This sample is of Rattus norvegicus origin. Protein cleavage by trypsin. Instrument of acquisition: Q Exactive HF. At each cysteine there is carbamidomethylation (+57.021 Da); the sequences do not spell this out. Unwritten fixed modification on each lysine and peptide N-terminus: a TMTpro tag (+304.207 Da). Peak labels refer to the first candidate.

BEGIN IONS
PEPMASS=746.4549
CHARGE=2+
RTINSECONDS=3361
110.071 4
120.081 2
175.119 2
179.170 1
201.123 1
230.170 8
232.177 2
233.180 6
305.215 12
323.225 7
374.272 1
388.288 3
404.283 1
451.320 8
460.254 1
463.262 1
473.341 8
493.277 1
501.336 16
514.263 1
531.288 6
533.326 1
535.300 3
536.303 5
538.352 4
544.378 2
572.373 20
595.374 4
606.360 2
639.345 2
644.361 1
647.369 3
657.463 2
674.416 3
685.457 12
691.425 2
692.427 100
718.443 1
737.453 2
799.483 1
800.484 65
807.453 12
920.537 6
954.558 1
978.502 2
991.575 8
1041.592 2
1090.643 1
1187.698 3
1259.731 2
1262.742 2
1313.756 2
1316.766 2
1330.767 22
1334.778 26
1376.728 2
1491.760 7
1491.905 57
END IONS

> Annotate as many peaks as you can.
mz,ion
451.32,y1+
538.35,y2+
595.37,y3+
692.43,y4+
807.45,y5+
920.54,y6+
991.58,y7+
1090.64,y8+
501.34,b2+
572.37,b3+
685.46,b4+
800.48,b5+
954.56,b7+
1041.59,b8+
674.42,y4-H2O+
374.27,a1+
473.34,a2+
544.38,a3+
657.46,a4+
737.45,p-H2O++
1491.91,p+
305.22,intact tag

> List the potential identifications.
PVALDPGSK
Confidence in the match: 99%

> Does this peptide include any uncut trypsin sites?
Missed cleavages: none.

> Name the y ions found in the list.
y1, y2, y3, y4, y5, y6, y7 and y8.